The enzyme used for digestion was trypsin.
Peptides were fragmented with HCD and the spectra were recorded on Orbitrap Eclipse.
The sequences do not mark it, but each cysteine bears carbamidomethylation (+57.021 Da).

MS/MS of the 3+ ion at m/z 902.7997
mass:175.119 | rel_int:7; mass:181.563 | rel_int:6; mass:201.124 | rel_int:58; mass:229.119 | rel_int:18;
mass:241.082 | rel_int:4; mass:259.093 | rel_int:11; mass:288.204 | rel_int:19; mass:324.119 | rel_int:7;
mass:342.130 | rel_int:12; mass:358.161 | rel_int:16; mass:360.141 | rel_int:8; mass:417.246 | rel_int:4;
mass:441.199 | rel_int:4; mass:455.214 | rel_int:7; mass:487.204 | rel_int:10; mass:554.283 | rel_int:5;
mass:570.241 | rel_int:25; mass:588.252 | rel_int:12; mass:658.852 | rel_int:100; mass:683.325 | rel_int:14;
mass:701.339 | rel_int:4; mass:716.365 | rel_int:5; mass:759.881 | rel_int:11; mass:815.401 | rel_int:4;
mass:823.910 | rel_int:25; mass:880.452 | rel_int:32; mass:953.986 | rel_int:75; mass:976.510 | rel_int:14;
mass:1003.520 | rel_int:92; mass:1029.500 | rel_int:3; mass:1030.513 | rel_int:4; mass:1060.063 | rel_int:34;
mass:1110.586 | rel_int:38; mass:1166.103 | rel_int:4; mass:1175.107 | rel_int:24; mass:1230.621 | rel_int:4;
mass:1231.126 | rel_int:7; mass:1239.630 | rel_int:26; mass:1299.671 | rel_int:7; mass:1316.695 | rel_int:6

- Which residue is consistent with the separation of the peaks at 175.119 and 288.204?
  The spacing comes out at 113.085. That corresponds to leucine or isoleucine (L/I), residue mass 113.084.

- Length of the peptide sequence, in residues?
  The peptide has 23 residues.

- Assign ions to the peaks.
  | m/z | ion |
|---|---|
| 175.119 | y(1) +R |
| 288.204 | y(2) +I |
| 417.246 | y(3) +E |
| 976.510 | y(8) |
| 1316.695 | y(11) +PSR |
| 658.852 | y(11)²⁺ |
| 716.365 | y(12)²⁺ +D |
| 759.881 | y(13)²⁺ +S |
| 823.910 | y(14)²⁺ +Q |
| 880.452 | y(15)²⁺ +L |
| 953.986 | y(16)²⁺ +F |
| 1003.520 | y(17)²⁺ +V |
| 1060.063 | y(18)²⁺ +I |
| 1110.586 | y(19)²⁺ +T |
| 1175.107 | y(20)²⁺ +E |
| 1239.630 | y(21)²⁺ +E |
| 229.119 | b(2) +DI |
| 358.161 | b(3) +E |
| 487.204 | b(4) +E |
| 588.252 | b(5) +T |
| 701.339 | b(6) +I |
| 1299.671 | y(11)-NH3 |
| 815.401 | y(14)-NH3²⁺ |
| 1166.103 | y(20)-H2O²⁺ |
| 1230.621 | y(21)-H2O²⁺ |
| 1231.126 | y(21)-NH3²⁺ |
| 570.241 | b(5)-H2O |
| 683.325 | b(6)-H2O |
| 201.124 | a(2) |
| 241.082 | internal-EE-H2O |
| 259.093 | internal-EE |
| 342.130 | internal-EET-H2O |
| 360.141 | internal-EET |

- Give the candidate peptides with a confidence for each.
  DIEETIVFLQSDPSRPAYVEEIR
P(correct): 99%

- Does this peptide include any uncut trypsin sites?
  Zero.

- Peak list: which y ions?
  y1, y2, y3, y8, y11, y12, y13, y14, y15, y16, y17, y18, y19, y20 and y21.

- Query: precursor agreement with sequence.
  The theoretical value, m/z 902.7922, yields a relative error of +8.3 ppm.

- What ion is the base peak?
  m/z 658.852 is labelled y(11)²⁺, which refers to the last 11 residues (PSRPAYVEEIR), charge 2+.